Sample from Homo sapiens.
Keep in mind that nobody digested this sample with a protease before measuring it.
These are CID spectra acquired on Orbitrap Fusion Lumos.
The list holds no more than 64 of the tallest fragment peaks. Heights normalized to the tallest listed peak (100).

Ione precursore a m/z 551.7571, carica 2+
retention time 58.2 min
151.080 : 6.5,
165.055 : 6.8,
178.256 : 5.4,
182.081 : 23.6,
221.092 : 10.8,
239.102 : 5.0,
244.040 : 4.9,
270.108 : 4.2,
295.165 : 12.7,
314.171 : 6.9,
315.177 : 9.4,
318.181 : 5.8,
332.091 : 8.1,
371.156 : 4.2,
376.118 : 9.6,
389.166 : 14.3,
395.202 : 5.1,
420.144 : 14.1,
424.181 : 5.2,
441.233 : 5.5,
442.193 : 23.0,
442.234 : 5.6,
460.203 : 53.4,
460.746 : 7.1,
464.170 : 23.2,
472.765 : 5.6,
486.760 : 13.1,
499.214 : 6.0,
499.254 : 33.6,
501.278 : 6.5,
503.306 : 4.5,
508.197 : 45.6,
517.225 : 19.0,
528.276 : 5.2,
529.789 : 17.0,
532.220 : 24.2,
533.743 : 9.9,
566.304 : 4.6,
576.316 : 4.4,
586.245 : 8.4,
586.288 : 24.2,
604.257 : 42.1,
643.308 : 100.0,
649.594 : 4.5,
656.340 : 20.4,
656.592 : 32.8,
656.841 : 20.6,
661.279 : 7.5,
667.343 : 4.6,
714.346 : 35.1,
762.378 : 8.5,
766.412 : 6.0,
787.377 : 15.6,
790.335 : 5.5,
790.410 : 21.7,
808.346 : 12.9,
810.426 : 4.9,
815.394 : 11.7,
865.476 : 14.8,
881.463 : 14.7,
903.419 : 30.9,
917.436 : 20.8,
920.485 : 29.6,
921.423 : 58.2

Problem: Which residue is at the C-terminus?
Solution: Tyrosine, i.e. Y.

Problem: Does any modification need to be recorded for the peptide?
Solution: Modifications to report: none.

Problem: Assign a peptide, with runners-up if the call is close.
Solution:
1. ASETAGSGFLY | 0.99

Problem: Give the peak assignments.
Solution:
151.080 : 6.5 none,
165.055 : 6.8 none,
178.256 : 5.4 none,
182.081 : 23.6 y1,
221.092 : 10.8 none,
239.102 : 5.0 none,
244.040 : 4.9 none,
270.108 : 4.2 b3-H2O,
295.165 : 12.7 y2,
314.171 : 6.9 none,
315.177 : 9.4 none,
318.181 : 5.8 int(GFL),
332.091 : 8.1 none,
371.156 : 4.2 b4-H2O,
376.118 : 9.6 none,
389.166 : 14.3 b4,
395.202 : 5.1 none,
420.144 : 14.1 none,
424.181 : 5.2 none,
441.233 : 5.5 none,
442.193 : 23.0 b5-H2O,
442.234 : 5.6 y3,
460.203 : 53.4 b5,
460.746 : 7.1 none,
464.170 : 23.2 none,
472.765 : 5.6 none,
486.760 : 13.1 none,
499.214 : 6.0 b6-H2O,
499.254 : 33.6 y4,
501.278 : 6.5 none,
503.306 : 4.5 none,
508.197 : 45.6 none,
517.225 : 19.0 b6,
528.276 : 5.2 none,
529.789 : 17.0 none,
532.220 : 24.2 none,
533.743 : 9.9 none,
566.304 : 4.6 none,
576.316 : 4.4 none,
586.245 : 8.4 b7-H2O,
586.288 : 24.2 y5,
604.257 : 42.1 b7,
643.308 : 100.0 y6,
649.594 : 4.5 none,
656.340 : 20.4 none,
656.592 : 32.8 none,
656.841 : 20.6 none,
661.279 : 7.5 b8,
667.343 : 4.6 none,
714.346 : 35.1 y7,
762.378 : 8.5 none,
766.412 : 6.0 none,
787.377 : 15.6 none,
790.335 : 5.5 b9-H2O,
790.410 : 21.7 none,
808.346 : 12.9 b9,
810.426 : 4.9 none,
815.394 : 11.7 y8,
865.476 : 14.8 none,
881.463 : 14.7 none,
903.419 : 30.9 b10-H2O,
917.436 : 20.8 none,
920.485 : 29.6 none,
921.423 : 58.2 b10

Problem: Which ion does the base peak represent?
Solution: That's y6 at m/z 643.308, in other words the last 6 residues (GSGFLY), charge 1+.

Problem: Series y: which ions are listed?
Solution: y1, y2, y3, y4, y5, y6, y7 and y8.